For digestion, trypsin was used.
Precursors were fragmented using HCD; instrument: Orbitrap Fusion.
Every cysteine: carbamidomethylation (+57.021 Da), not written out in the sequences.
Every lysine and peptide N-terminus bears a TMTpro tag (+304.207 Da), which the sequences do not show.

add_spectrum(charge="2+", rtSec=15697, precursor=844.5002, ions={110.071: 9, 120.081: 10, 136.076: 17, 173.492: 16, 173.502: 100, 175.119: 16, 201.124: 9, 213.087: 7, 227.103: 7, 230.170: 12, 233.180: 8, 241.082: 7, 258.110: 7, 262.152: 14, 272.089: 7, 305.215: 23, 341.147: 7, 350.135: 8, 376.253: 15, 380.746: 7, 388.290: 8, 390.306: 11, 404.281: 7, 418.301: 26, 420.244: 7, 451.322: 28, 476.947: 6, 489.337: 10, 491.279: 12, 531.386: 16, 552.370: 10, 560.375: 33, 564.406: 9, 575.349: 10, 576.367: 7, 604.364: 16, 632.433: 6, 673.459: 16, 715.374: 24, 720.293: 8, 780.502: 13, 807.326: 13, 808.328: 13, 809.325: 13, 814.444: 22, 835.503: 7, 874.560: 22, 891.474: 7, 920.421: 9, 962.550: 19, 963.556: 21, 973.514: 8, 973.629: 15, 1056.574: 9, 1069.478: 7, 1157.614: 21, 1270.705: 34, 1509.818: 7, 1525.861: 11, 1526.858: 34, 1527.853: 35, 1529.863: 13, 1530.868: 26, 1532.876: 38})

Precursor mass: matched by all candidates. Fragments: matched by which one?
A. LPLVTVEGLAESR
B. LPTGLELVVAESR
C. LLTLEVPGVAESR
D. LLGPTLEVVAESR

The answer is C, LLTLEVPGVAESR.

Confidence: 99%
Ion assignments:
175.119 → y1
262.152 → y2
715.374 → y7
814.444 → y8
1056.574 → y10
1157.614 → y11
1270.705 → y12
418.301 → b1
531.386 → b2
632.433 → b3
874.560 → b5
973.629 → b6
390.306 → a1
835.503 → p-18^2
305.215 → cleaved tag